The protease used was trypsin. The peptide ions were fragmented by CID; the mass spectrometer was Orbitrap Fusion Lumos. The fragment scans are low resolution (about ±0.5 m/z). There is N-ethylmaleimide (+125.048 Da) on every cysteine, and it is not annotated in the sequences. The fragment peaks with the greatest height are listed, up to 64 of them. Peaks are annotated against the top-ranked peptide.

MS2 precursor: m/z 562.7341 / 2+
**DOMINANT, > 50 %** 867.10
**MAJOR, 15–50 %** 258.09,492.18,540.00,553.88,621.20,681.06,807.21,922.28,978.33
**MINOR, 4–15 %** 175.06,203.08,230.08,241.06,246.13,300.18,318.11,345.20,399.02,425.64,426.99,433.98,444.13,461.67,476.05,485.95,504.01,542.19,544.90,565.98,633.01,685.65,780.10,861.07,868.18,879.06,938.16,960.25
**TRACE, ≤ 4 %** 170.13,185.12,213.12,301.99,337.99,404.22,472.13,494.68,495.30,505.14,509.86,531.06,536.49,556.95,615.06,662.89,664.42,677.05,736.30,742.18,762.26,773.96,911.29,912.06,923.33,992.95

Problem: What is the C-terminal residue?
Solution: R = arginine.

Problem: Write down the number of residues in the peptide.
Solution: Residue count: 7.

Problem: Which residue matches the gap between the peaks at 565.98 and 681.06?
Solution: The spacing comes out at 115.08. That corresponds to aspartate (D), residue mass 115.03.

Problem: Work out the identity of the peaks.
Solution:
y1	175.06
y2	337.99
y3	565.98
y4	681.06
y5	867.10
y5^2+	433.98
y6	938.16
b2	258.09
b3	444.13
a2	230.08
a4	531.06
p-H2O^2+	553.88
y5 M+1	868.18

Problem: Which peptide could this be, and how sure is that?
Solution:
1. WAWDCYR - firm

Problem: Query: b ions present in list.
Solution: b2 and b3.

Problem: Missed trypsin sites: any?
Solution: No missed sites.